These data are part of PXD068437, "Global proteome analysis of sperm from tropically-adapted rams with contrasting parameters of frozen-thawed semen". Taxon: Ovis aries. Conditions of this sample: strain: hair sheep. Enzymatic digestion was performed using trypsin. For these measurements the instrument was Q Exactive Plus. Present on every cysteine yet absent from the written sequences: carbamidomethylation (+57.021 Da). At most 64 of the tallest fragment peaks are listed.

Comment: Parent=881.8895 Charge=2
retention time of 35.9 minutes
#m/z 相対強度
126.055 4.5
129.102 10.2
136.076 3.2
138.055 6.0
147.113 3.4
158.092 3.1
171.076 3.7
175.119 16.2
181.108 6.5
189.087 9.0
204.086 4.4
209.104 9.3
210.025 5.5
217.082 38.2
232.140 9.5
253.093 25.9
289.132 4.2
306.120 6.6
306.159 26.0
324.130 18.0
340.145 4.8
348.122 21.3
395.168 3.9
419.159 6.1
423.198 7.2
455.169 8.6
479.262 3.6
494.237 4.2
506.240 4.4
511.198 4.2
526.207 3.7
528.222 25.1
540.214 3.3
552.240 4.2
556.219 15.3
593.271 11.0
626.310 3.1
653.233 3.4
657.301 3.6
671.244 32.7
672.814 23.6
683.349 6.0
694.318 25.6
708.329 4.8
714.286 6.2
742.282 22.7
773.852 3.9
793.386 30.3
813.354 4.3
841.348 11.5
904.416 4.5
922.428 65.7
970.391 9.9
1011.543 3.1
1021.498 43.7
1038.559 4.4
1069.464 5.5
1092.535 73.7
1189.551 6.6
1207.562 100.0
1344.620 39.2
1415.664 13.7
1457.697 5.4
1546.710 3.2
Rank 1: SEMAHDAVEVTSAEMR
ID confidence: near certain, 99%
PTMs: none
Chemical formula: C70H115N21O28S2
Share of listed intensity explained: 88%
Bond coverage: 13 of 15
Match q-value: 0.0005
Measured neutral mass: 1761.764 Da
Cleavage: one end was not made by the enzyme
Stretches of unproven order: S1-E2, A13-E14
Peak labels: 158.092: y1-17 | 175.119: y1 | 181.108: internal AH-28 | 189.087: a2 | 209.104: internal AH | 217.082: b2 | 253.093: internal HD | 289.132: y2-17 | 306.159: y2 | 324.130: internal AHD | 340.145: internal MAH | 348.122: b3 | 395.168: internal AHDA | 419.159: b4 | 423.198: internal HDAV | 455.169: internal MAHD | 506.240: y4 | 528.222: a5 | 556.219: b5 | 593.271: y5 | 653.233: b6-18 | 671.244: b6 | 672.814: y12^2 | 694.318: y6 | 708.329: y13^2 | 714.286: a7 | 742.282: b7 | 773.852: y14^2 | 793.386: y7 | 813.354: a8 | 841.348: b8 | 904.416: y8-18 | 922.428: y8 | 970.391: b9 | 1021.498: y9 | 1069.464: b10 | 1092.535: y10 | 1189.551: y11-18 | 1207.562: y11 | 1344.620: y12 | 1415.664: y13 | 1546.710: y14